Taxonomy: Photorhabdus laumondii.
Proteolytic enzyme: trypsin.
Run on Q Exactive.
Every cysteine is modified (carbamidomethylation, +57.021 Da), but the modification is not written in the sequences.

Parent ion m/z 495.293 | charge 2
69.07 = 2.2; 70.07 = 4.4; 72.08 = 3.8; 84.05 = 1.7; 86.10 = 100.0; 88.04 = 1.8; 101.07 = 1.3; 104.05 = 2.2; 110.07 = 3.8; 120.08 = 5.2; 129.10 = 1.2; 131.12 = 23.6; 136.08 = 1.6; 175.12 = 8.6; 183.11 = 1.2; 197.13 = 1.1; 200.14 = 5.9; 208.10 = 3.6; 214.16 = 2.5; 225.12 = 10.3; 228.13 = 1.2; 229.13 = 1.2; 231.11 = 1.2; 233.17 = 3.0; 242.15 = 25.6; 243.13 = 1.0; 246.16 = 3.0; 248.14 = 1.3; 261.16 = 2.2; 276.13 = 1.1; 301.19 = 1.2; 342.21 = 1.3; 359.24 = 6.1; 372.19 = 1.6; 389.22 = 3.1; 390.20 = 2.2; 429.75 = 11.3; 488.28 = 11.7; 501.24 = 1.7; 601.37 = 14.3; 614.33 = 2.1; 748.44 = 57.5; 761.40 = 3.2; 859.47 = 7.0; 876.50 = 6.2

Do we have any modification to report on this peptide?
No reportable modification.

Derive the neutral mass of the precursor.
The expression (m/z − 1.00728) × 2 evaluates to 988.571 Da.

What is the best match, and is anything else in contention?
IQFIELAR
Conf.: firm, 99%
Lower-ranked matches: -

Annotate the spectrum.
Imm-E-H2O at 84.05 | Imm-L/I at 86.10 | Imm-Q at 101.07 | Imm-F at 120.08 | y1 at 175.12 | a2 at 214.16 | b2-NH3 at 225.12 | y2-NH3 at 229.13 | internal FI-CO at 233.17 | b2 at 242.15 | internal IE at 243.13 | y2 at 246.16 | internal QF-CO at 248.14 | internal FI at 261.16 | internal QF at 276.13 | y5^2+ at 301.19 | y3-NH3 at 342.21 | y3 at 359.24 | b3-NH3 at 372.19 | b3 at 389.22 | internal FIE at 390.20 | y7-H2O^2+ at 429.75 | y4 at 488.28 | y5 at 601.37 | y6 at 748.44 | y7-NH3 at 859.47 | y7 at 876.50

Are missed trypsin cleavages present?
Zero missed sites.